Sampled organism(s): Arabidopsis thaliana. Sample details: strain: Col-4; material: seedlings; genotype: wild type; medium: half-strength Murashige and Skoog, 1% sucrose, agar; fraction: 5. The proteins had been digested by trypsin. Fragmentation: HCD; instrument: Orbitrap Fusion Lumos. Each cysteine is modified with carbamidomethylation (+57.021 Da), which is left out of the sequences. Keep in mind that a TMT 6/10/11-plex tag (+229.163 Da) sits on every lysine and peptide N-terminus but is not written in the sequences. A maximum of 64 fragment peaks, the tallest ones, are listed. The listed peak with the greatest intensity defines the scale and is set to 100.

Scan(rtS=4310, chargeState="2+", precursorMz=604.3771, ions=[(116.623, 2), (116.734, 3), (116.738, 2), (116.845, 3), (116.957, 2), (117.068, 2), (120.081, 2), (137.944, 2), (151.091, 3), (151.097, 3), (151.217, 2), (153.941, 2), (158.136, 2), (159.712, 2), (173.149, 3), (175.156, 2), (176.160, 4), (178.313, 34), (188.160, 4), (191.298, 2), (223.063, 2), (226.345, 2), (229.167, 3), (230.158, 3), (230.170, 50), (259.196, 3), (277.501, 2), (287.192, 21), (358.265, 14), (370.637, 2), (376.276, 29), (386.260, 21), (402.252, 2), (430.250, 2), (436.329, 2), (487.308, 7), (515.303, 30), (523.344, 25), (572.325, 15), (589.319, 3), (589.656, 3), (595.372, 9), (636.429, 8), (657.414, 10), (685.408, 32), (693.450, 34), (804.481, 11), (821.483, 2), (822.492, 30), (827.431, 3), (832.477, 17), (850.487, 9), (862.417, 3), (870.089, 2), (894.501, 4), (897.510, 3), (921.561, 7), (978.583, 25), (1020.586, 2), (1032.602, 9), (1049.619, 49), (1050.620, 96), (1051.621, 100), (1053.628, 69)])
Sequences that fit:
#1 GVEGLFK, 99%
PTMs: only the fixed ones
Chemical formula: C51[13C]8H96N10[15N]2O14
Precursor mass error: +1.5 ppm
Bonds covered: 6 of 6
Neutral mass: 1206.740 Da
Order taken from the database: none
Explained peaks:
ion	m/z
F immonium	120.081
cleaved tag	230.170
a_1	259.196
b_1	287.192
a_2	358.265
y_1	376.276
b_2	386.260
a_3	487.308
b_3	515.303
y_2	523.344
b_4	572.325
precursor-18(2+)	595.372
y_3	636.429
a_5	657.414
b_5	685.408
y_4	693.450
y_5-18	804.481
y_5	822.492
b_6	832.477
y_6	921.561